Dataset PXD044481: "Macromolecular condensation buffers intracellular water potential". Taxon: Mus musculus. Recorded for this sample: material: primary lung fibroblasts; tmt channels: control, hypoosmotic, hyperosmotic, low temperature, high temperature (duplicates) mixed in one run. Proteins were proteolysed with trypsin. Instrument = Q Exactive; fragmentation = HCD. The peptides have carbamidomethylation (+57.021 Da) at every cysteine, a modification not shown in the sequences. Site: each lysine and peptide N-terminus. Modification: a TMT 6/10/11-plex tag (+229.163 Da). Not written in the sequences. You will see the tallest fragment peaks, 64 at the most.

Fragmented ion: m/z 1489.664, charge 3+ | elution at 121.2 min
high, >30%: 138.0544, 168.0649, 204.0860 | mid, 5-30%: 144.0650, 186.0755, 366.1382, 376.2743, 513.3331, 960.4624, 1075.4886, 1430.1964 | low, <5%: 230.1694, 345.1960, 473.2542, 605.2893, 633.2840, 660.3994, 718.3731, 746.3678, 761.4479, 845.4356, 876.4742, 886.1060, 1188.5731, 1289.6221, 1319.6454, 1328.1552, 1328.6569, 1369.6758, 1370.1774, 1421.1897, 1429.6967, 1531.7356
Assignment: DQCIVDDITYNVNDTFHK, glycosylated (about 1810 Da of glycan, composition uncertain), taking the precursor as the M+2 isotope peak
Posterior probability: 90%
Peak assignments: HexNAc fragment 138.0544, HexNAc fragment 144.0650, HexNAc-2H2O 168.0649, HexNAc-H2O 186.0755, HexNAc 204.0860, whole tag 230.1694, b1 345.1960, HexHexNAc 366.1382, y1 376.2743, b2 473.2542, y2 513.3331, a3 605.2893, b3 633.2840, y3 660.3994, a4 718.3731, b4 746.3678, y4 761.4479, b5 845.4356, y5 876.4742, b6 960.4624, b7 1075.4886, b8 1188.5731, b9 1289.6221, Y0++ 1328.1552, Y0++ iso1 1328.6569, Y1++ 1429.6967, Y1++ iso1 1430.1964